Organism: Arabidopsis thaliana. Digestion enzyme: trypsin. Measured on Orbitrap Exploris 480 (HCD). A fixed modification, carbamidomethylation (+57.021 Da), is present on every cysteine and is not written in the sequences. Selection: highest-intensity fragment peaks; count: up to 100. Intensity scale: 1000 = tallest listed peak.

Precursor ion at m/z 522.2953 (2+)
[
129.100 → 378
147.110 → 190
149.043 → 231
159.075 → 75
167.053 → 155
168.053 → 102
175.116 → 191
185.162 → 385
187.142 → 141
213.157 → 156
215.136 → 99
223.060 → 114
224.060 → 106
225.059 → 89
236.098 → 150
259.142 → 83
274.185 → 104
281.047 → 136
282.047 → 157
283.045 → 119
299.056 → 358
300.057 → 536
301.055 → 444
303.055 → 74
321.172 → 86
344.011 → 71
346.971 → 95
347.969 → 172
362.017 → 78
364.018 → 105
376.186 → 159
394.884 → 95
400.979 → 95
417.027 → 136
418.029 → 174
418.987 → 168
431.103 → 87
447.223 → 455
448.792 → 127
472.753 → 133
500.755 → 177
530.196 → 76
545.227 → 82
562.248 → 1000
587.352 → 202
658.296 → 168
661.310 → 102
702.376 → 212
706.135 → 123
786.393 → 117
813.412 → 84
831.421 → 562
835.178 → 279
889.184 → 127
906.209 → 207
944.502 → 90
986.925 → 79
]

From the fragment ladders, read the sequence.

Precursor record: m/z 522.2953 | charge 2+ | neutral mass 1042.576 Da.

Take water plus a proton (19.018) as the start and read the y series from the C-terminus:
y1 175.116: +156.098 = R
y2 274.185: +99.069 = V
y ion 587.352: +313.167 = a gap of unknown composition
y ion 702.376: +115.024 = D
y ion 831.421: +129.045 = E
y ion 944.502: +113.081 = L/I
Last y -> MH+ (whole peptide): 99.08 = V

So far the sequence reads VLED[313.167 Da]VR, with masses in place of the unread parts. Read L as L or I.

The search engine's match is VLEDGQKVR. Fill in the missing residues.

The gap of 313.167 is GQK, calculated 313.175.
Its calculated mass is 1042.577 Da, and the precursor gives 1042.576.

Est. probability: 99%
Fragment assignments: 175.116 (y_1); 274.185 (y_2); 587.352 (y_5); 702.376 (y_6); 831.421 (y_7); 944.502 (y_8); 472.753 (y_8²⁺); 213.157 (b_2); 813.412 (y_7-H2O); 185.162 (a_2)